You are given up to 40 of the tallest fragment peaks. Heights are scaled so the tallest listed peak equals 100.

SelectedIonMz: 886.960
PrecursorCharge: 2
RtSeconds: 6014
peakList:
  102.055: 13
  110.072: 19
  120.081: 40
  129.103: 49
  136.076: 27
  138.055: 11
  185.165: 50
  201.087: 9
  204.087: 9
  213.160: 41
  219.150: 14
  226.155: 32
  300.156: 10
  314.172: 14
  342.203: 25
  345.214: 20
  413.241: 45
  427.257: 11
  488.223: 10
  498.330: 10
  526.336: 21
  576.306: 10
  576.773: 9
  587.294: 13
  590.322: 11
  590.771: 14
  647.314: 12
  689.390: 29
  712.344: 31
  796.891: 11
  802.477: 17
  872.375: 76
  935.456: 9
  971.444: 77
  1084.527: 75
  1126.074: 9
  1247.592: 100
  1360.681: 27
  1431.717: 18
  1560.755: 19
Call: LVEALYLVC(+57.02)GERGFF
Probability: 99%
Mods: carbamidomethylation on C9
Matched intensity: 71%
Precursor neutral mass: 1771.905 Da
Order not shown by the fragments: L1-V2, G10-F15
What each peak is:
102.06 → immonium E
120.08 → immonium F
136.08 → immonium Y
185.17 → a2
201.09 → EA internal
213.16 → b2
300.16 → VEA internal
314.17 → EAL internal
342.20 → b3
413.24 → b4
689.39 → b6
712.34 → y6
802.48 → b7
872.38 → y7
971.44 → y8
1084.53 → y9
1247.59 → y10
1360.68 → y11
1431.72 → y12
1560.76 → y13

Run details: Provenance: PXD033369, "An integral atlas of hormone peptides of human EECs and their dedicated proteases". Sample species: Homo sapiens. The sample: genotype: CPE knockout. No digest: the peptides were measured without adding a protease. Which instrument? Orbitrap Exploris 480.